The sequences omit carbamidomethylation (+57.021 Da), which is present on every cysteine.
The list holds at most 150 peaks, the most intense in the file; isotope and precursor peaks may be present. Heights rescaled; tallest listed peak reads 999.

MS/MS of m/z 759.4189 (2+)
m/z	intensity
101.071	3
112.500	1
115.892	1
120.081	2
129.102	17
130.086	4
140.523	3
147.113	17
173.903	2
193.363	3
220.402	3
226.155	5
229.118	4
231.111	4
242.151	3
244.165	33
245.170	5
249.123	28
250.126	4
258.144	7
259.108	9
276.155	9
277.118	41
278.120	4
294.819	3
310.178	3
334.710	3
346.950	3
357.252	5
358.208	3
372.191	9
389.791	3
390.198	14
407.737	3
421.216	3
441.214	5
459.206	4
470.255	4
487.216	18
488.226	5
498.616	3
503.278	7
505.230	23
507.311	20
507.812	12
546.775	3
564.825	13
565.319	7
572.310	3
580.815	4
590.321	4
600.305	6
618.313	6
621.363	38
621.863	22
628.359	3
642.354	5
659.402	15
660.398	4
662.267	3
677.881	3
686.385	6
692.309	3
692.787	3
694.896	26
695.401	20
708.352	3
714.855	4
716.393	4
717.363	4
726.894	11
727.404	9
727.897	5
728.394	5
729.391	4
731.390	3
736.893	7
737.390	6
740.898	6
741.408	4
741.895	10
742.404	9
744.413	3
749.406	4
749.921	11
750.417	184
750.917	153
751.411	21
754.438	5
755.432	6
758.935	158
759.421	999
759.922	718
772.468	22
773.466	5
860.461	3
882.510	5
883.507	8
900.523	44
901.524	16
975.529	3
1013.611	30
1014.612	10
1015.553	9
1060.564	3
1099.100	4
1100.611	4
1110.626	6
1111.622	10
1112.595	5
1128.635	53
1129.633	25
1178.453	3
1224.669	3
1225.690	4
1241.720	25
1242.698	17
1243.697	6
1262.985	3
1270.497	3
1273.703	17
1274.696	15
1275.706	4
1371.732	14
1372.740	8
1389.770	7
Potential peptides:
1. EFLDIQLRINEK (prob. 99%)
Modified residues: none
Chemical formula: C68H112N18O21
Calculated mass: 1516.8249 Da
Precursor mass error: -1.1 ppm
Intensity explained: 84%
Neutral mass: 1516.823 Da
Residues whose order the peaks leave open: L7-R8
Labelled peaks: immonium Q at 101.071; immonium F at 120.081; y1-H2O at 129.102; y1-NH3 at 130.086; y1 at 147.113; int. LD at 229.118; int. IQ at 242.151; a2 at 249.123; a2 isotope at 250.126; y2-H2O at 258.144; b2-H2O at 259.108; y2 at 276.155; b2 at 277.118; b2 isotope at 278.120; b3-H2O at 372.191; b3 at 390.198; b4-H2O at 487.216; y4 at 503.278; b4 at 505.230; y8++ at 507.311; y8++ isotope at 507.812; b9++ at 564.825; a5 at 590.321; b5-H2O at 600.305; b5 at 618.313; y10++ at 621.363; y10++ isotope at 621.863; y5-NH3 at 642.354; y11-NH3++ at 686.385; y11++ at 694.896; y11++ isotope at 695.401; parent-H2O++ at 750.417; parent-H2O++ isotope at 750.917; y6-NH3 at 755.432; parent++ at 759.421; parent++ isotope at 759.922; y6 at 772.468; y6 isotope at 773.466; y7-H2O at 882.510; y7-NH3 at 883.507; y7 at 900.523; y7 isotope at 901.524; y8 at 1013.611; y8 isotope at 1014.612; b8 at 1015.553; b9-H2O at 1110.626; b9-NH3 at 1111.622; b9 at 1128.635; b9 isotope at 1129.633; b10-H2O at 1224.669; y10 at 1241.720; b10 at 1242.698; b10 isotope at 1243.697; b11 at 1371.732; b11 isotope at 1372.740

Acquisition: The method of fragmentation was HCD. Material: synthetic peptides.